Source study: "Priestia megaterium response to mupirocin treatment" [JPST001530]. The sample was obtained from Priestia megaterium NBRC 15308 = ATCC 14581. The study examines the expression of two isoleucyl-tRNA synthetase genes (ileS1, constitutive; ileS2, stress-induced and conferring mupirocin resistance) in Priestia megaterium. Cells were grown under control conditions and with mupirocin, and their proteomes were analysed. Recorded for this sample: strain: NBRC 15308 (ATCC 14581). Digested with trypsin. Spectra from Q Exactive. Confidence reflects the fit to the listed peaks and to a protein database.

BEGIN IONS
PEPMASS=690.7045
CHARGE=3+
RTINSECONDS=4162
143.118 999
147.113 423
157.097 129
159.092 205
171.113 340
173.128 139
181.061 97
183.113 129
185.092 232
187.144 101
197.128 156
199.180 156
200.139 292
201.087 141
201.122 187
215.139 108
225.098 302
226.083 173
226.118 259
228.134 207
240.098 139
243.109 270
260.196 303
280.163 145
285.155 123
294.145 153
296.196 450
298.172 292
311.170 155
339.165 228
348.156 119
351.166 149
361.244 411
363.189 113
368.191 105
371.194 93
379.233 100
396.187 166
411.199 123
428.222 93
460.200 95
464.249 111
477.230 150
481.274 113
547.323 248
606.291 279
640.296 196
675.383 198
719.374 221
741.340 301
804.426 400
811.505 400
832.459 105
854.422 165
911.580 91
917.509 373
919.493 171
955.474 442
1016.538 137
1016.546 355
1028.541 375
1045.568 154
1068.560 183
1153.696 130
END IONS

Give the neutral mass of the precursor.
In daltons, 2069.092, from (m/z − 1.00728) × 3.

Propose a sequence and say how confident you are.
GLQNIAEGNKQIEQWTLK (confidence 99%)

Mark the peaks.
147.113 y1 +K
260.196 y2 +L
361.244 y3 +T
547.323 y4 +W
675.383 y5 +Q
804.426 y6 +E
917.509 y7 +I
1045.568 y8 +Q
171.113 b2 +GL
1028.541 y8-NH3
396.187 b4-NH3
143.118 a2
371.194 internal QIE
428.222 internal GNKQ
159.092 immonium W
Probably co-isolated: TTYPSLLGMEAAK, 2+, precursor 691.36. Ions: y6 606.291, y7 719.374, y8 832.459, y9 919.493, y10 1016.546